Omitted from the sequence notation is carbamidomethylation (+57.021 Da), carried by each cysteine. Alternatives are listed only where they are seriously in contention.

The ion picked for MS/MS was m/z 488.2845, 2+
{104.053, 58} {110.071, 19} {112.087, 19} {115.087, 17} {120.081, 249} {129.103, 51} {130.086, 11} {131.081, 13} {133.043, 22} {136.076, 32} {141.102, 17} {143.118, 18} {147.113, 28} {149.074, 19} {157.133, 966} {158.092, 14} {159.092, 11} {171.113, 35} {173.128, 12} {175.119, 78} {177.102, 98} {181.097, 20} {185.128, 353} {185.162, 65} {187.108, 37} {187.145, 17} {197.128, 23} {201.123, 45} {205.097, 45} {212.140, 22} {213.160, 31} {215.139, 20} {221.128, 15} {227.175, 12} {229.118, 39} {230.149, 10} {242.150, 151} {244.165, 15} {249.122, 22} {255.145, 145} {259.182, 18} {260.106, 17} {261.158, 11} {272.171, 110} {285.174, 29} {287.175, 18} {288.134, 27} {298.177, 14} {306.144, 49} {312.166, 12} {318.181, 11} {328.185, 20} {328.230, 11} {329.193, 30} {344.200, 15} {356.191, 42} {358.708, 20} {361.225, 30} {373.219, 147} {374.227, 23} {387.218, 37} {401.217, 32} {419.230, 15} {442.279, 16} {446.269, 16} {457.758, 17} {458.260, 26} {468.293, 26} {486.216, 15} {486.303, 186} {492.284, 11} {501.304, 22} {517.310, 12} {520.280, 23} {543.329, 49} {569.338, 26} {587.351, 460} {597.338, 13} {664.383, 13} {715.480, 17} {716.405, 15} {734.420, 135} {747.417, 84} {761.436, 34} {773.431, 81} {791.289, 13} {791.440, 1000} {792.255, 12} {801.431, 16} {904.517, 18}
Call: ALGFTLTPR (0.99)
Elemental formula: C45H74N12O12; Monoisotopic mass: 974.5549 Da; Explained intensity: 79%; Cleavages seen: 8 of 8; Source protein: Glyoxalase (Bleomycin resistance protein), dioxygenase superfamily (Rmet_2890, Q1LJB3); Taxon: Cupriavidus metallidurans
Interpreted peaks: 112.087 is R-NH3 immonium, 120.081 is F immonium, 143.118 is internal LG-CO, 157.133 is a2, 158.092 is y1-NH3, 171.113 is internal LG, 175.119 is y1, 177.102 is internal GF-CO, 185.128 is b2, 187.145 is internal TL-CO, 197.128 is internal TL-H2O, 205.097 is internal GF, 215.139 is internal TL, 221.128 is internal FT-CO, 242.150 is b3, 249.122 is internal FT, 255.145 is y2-NH3, 272.171 is y2, 285.174 is y5-H2O 2+, 288.134 is internal GFT-H2O, 306.144 is internal GFT, 318.181 is internal LGF, 356.191 is y3-NH3, 358.708 is y6-H2O 2+, 373.219 is y3, 387.218 is y7-H2O 2+, 419.230 is internal LGFT, 468.293 is y4-H2O, 486.303 is y4, 569.338 is y5-H2O, 587.351 is y5, 716.405 is y6-H2O, 734.420 is y6, 773.431 is y7-H2O, 791.440 is y7, 904.517 is y8

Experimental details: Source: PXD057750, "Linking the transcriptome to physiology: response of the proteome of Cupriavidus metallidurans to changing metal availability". Organism(s): Cupriavidus metallidurans CH34. Experimental condition: medium: Tris-buffered mineral salt medium with sodium gluconate. enzyme=trypsin. Acquisition: HCD on Orbitrap Exploris 480.